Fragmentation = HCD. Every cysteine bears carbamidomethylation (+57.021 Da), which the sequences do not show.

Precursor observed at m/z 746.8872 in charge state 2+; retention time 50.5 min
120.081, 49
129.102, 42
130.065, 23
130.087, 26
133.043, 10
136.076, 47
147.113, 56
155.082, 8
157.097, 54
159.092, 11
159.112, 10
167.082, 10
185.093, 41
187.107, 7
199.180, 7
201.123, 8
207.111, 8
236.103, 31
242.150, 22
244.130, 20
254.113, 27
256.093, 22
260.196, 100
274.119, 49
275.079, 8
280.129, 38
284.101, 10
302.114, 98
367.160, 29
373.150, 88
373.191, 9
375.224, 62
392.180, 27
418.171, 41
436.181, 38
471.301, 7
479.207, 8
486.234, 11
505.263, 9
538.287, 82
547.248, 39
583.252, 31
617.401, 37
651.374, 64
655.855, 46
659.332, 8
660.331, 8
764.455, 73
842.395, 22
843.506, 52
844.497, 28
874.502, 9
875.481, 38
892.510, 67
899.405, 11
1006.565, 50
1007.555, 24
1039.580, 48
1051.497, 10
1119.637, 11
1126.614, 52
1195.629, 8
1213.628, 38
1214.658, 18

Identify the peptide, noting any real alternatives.
[Gln->pyro-Glu]-QAPSSFQLLYDLK
ID confidence: firm, 99%

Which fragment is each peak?
120.081 [imm. F] | 129.102 [y1-H2O+] | 130.087 [y1-NH3+] | 136.076 [imm. Y] | 147.113 [y1+] | 155.082 [a2+] | 157.097 [PS-CO internal] | 167.082 [PS-H2O internal] | 185.093 [PS internal] | 242.150 [QL internal] | 260.196 [y2+] | 280.129 [b3+] | 367.160 [b4+] | 375.224 [y3+] | 392.180 [LYD internal] | 436.181 [b5-H2O+] | 505.263 [LLYD internal] | 538.287 [y4+] | 547.248 [PSSFQ internal] | 583.252 [b6-H2O+] | 651.374 [y5+] | 655.855 [y11++] | 660.331 [PSSFQL internal] | 764.455 [y6+] | 842.395 [b8+] | 874.502 [y7-H2O+] | 875.481 [y7-NH3+] | 892.510 [y7+] | 1039.580 [y8+] | 1126.614 [y9+] | 1195.629 [y10-H2O+]

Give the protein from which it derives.
C-1-tetrahydrofolate synthase, cytoplasmic (MTHFD1, P11586), residues 807 to 819.

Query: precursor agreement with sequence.
The error is -0.7 ppm, given a calculated m/z of 746.8877.

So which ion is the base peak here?
The identity of the m/z 260.196 peak is y2+: the last 2 residues (LK), charge 1+.